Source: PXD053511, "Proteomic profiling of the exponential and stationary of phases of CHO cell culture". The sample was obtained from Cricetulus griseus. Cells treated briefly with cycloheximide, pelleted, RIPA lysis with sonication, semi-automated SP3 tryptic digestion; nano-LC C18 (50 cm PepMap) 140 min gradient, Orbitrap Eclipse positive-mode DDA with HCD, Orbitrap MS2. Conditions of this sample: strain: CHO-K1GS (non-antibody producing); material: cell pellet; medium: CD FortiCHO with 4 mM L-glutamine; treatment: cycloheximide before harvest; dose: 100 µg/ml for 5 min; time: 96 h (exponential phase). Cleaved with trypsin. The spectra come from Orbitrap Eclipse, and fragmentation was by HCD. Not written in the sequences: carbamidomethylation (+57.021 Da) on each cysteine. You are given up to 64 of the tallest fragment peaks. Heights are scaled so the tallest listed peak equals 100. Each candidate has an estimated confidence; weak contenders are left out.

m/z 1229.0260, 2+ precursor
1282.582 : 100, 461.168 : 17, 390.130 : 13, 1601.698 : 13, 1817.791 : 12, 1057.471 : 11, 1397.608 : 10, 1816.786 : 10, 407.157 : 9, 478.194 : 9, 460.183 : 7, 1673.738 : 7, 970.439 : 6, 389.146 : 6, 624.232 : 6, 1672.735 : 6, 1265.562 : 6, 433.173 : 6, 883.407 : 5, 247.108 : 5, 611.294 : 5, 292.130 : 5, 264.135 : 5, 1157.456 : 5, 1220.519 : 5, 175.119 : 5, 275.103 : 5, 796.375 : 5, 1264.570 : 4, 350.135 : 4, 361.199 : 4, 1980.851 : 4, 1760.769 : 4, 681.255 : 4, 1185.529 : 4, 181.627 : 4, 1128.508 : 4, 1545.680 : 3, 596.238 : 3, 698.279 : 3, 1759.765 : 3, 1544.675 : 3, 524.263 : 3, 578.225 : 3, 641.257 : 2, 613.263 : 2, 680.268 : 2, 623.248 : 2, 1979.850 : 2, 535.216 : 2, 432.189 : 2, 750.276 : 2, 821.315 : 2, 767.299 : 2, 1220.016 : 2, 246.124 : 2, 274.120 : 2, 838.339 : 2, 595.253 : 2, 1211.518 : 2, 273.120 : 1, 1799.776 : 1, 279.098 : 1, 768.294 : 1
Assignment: QYDAYGSAGFDPGASSSGQSYWR (prob. 0.99)
PTMs: none | Molecular formula: C108H145N29O38 | Mass error: +2.8 ppm | Matched intensity: 91% | Bond coverage: 20 of 22 | Neutral mass: 2456.037 Da | Residues whose order the peaks leave open: Q1-Y2, G18-Q19
Assignments:
1282.582 : 100 <y12>, 461.168 : 17 <b4-17>, 390.130 : 13 <b3-17>, 1601.698 : 13 <y15>, 1817.791 : 12 <y18 iso1>, 1057.471 : 11 <y9>, 1397.608 : 10 <y13>, 1816.786 : 10 <y18>, 407.157 : 9 <b3>, 478.194 : 9 <b4>, 460.183 : 7 <b4-18>, 1673.738 : 7 <y16 iso1>, 970.439 : 6 <y8>, 389.146 : 6 <b3-18>, 624.232 : 6 <b5-17>, 1672.735 : 6 <y16>, 1265.562 : 6 <y12-17>, 433.173 : 6 <?>, 883.407 : 5 <y7>, 247.108 : 5 <?>, 611.294 : 5 <y4>, 292.130 : 5 <b2>, 264.135 : 5 <a2>, 1157.456 : 5 <b11-18>, 1220.519 : 5 <precursor-17(2+)>, 175.119 : 5 <y1>, 275.103 : 5 <b2-17>, 796.375 : 5 <y6>, 1264.570 : 4 <y12-18>, 350.135 : 4 <internal-YDA>, 361.199 : 4 <y2>, 1980.851 : 4 <y19 iso1>, 1760.769 : 4 <y17 iso1>, 681.255 : 4 <b6-17>, 1185.529 : 4 <y11>, 181.627 : 4 <?>, 1128.508 : 4 <y10>, 1545.680 : 3 <y14 iso1>, 596.238 : 3 <?>, 698.279 : 3 <b6>, 1759.765 : 3 <y17>, 1544.675 : 3 <y14>, 524.263 : 3 <y3>, 578.225 : 3 <?>, 641.257 : 2 <b5>, 613.263 : 2 <a5>, 680.268 : 2 <b6-18>, 623.248 : 2 <b5-18>, 1979.850 : 2 <y19>, 535.216 : 2 <?>, 432.189 : 2 <?>, 750.276 : 2 <?>, 821.315 : 2 <?>, 767.299 : 2 <b7-18>, 1220.016 : 2 <precursor-18(2+)>, 246.124 : 2 <?>, 274.120 : 2 <b2-18>, 838.339 : 2 <b8-18>, 595.253 : 2 <?>, 1211.518 : 2 <?>, 273.120 : 1 <internal-SGQ>, 1799.776 : 1 <y18-17>, 279.098 : 1 <internal-YD>, 768.294 : 1 <?>